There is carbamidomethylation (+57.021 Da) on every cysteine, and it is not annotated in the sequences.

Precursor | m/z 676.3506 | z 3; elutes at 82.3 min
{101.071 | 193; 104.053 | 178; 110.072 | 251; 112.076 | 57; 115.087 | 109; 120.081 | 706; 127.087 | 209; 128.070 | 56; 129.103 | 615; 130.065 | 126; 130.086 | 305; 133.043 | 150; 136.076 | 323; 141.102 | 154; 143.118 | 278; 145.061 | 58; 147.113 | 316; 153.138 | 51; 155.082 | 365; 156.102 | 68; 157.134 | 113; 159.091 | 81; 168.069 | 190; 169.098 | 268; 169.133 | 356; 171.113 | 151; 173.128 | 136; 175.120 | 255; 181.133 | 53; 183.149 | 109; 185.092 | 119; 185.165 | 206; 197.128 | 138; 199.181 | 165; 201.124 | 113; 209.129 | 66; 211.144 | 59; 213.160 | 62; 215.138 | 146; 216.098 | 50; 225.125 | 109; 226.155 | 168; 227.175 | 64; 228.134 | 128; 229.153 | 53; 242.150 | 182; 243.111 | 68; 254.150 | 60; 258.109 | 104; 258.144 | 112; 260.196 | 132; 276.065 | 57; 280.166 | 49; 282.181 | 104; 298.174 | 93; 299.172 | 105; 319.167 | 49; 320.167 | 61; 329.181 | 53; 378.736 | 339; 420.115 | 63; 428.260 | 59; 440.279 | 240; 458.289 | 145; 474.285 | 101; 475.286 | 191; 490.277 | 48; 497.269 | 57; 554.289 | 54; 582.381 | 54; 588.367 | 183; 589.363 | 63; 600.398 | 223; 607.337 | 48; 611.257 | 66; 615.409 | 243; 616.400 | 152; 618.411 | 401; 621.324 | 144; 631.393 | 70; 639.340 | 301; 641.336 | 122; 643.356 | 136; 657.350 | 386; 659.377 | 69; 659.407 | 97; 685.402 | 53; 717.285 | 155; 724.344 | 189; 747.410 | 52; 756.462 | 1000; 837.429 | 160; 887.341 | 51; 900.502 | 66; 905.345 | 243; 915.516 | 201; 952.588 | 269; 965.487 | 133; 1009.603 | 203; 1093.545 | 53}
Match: SGCDPSIMGIGPVPAISGALK (high, 99%)
Calculated mass: 2026.0227 Da
Error: +3.6 ppm
Bonds covered: 12 of 20
Source protein: 3-ketoacyl-CoA thiolase, mitochondrial (ACAA2, P42765)
Order not fixed by the main ion series: S1-G2, C3-D4, P5-I7, M8-G9, P12-V13, S17-A19
Fragment matches:
* 147.113 = y1+ +K
* 260.196 = y2+ +L
* 475.286 = y5+ +SGA
* 588.367 = y6+ +I
* 659.407 = y7+ +A
* 756.462 = y8+ +P
* 378.736 = y8++
* 952.588 = y10+ +PV
* 1009.603 = y11+ +G
* 145.061 = b2+ +SG
* 420.115 = b4+ +CD
* 717.285 = b7+ +PSI
* 905.345 = b9+ +MG
* 129.103 = y1-H2O+
* 130.086 = y1-NH3+
* 747.410 = y16-NH3++
* 887.341 = b9-H2O+
* 216.098 = internal-SGA
* 228.134 = internal-GIG
* 242.150 = internal-GAL
* 254.150 = internal-GPV
* 258.144 = internal-ISG
* 280.166 = internal-PSI-H2O
* 282.181 = internal-PAI
* 298.174 = internal-PSI
* 329.181 = internal-AISG
* 497.269 = internal-PAISGA
* 104.053 = imm M
* 133.043 = imm C(cam)

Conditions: Source species: Homo sapiens. Experimental condition: material: liver tissue; method: LC-MS/MS, Q Exactive HF. MS/MS fragmentation: HCD.